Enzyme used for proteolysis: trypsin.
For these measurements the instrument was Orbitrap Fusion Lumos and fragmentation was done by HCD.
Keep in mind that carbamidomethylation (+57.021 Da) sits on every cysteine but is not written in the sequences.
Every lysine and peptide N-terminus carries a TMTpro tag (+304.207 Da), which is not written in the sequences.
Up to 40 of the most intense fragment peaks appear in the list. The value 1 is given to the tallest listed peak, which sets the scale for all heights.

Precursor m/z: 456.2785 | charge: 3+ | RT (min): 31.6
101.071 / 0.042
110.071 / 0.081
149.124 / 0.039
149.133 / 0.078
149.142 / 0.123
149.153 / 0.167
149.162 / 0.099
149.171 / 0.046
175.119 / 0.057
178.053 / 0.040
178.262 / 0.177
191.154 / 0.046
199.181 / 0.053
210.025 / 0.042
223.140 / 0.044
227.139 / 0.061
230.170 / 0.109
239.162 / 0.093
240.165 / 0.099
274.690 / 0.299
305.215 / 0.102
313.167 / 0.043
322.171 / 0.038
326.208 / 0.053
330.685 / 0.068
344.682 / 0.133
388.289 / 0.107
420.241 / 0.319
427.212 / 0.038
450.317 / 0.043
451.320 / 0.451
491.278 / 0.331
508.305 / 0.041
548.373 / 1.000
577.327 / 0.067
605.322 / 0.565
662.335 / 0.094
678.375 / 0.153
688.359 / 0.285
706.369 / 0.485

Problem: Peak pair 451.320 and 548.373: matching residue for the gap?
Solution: Gap: 97.053 | Match: proline (P) | Residue mass: 97.053

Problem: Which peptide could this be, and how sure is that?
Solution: DANTLPK
Reliability: very strong, 98%
Close rivals: nothing close

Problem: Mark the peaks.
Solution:
548.373: y2
605.322: b3
706.369: b4
451.320: y1
491.278: b2
420.241: b1
274.690: y2++
688.359: b4-H2O
678.375: a4
305.215: cleaved tag
577.327: a3

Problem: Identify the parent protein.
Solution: Arfaptin-1 (Arfip1, G5E8V9), residues 283 to 289; it is shared, with other genes numbering 1.

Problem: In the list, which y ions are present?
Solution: y1 and y2.

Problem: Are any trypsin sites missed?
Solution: Missed cleavages: none.